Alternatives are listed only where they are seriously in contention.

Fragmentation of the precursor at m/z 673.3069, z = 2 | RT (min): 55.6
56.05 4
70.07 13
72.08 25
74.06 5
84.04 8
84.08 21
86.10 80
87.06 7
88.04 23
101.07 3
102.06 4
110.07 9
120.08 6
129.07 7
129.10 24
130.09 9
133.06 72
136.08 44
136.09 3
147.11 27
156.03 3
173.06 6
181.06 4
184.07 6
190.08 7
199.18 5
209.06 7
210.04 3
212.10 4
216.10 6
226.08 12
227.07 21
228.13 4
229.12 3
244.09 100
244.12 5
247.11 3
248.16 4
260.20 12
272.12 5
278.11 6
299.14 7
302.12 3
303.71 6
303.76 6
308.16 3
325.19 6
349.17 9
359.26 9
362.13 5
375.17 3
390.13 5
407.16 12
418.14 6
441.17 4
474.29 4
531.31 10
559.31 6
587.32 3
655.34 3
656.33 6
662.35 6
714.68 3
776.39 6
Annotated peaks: y(1) +K (147.11), y(2) +L (260.20), y(3) +V (359.26), y(4) +D (474.29), y(5) +G (531.31), y(6) +M (662.35), y(7) +N (776.39), b(2) +DQ (244.09), b(3) +Y (407.16), y(1)-H2O (129.10), y(1)-NH3 (130.09), b(2)-H2O (226.08), b(2)-NH3 (227.07), b(3)-NH3 (390.13), a(1) (88.04), a(2) (216.10), int GD (173.06), int GDV (272.12), int YN (278.11), int NMGD (418.14), int YYN (441.17), immonium V (72.08), immonium Q-NH3 (84.04), immonium K-NH3 (84.08), immonium L/I (86.10), immonium N (87.06), immonium Q (101.07), immonium Y (136.08)
Putative IDs:
#1 DQYYNMGDVLK (near certain, 99%)
Modifications: none; Chemical formula: C59H88N14O20S; Monoisotopic mass: 1344.6020 Da; Precursor mass error: -2.0 ppm; Intensity explained: 67%; Backbone bonds with an ion: 9 of 10

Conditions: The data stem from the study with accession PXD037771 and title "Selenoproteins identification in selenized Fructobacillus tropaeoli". The sample was prepared from Fructobacillus tropaeoli. Proteolytic enzyme: trypsin. Which instrument and fragmentation? Q Exactive HF and HCD.